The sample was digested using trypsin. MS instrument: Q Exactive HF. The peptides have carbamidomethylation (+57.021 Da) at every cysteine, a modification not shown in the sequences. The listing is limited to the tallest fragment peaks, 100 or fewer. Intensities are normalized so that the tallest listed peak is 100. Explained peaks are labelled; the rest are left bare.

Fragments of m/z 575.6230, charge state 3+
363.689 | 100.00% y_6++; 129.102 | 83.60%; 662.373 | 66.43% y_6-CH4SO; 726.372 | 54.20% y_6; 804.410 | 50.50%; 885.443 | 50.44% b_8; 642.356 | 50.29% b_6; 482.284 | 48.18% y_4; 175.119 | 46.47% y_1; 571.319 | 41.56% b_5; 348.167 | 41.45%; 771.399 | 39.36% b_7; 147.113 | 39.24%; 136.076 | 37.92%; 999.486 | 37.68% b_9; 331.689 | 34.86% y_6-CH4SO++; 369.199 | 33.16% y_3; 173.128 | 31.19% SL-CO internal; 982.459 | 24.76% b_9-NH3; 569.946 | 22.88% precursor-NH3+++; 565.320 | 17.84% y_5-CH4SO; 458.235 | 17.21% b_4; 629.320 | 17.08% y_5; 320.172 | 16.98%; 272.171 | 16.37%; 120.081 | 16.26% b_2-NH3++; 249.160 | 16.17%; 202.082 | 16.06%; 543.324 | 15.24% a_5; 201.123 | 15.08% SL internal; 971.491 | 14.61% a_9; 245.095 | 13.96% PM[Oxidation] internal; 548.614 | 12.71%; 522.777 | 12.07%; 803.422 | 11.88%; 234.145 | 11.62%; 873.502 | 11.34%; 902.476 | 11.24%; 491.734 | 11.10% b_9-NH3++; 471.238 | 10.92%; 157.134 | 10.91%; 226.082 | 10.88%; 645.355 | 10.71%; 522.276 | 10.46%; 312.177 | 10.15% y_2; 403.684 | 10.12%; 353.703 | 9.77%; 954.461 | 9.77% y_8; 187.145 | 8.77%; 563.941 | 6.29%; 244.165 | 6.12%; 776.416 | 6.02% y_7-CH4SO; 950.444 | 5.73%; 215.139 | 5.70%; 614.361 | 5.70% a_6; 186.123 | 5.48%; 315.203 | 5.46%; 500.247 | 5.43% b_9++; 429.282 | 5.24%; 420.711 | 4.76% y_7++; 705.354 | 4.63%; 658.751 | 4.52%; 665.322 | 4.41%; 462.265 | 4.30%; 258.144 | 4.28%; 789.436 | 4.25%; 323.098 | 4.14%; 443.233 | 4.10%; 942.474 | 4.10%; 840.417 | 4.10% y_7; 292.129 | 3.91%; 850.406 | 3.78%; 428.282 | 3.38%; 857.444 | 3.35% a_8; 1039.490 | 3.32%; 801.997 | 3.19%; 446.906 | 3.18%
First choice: RVDSLAENNPM[Oxidation]LGHR
Assignment confidence: near certain, 99%
Theoretical neutral mass: 1723.8424 Da
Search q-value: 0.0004
Residues whose order the peaks leave open: R1-S4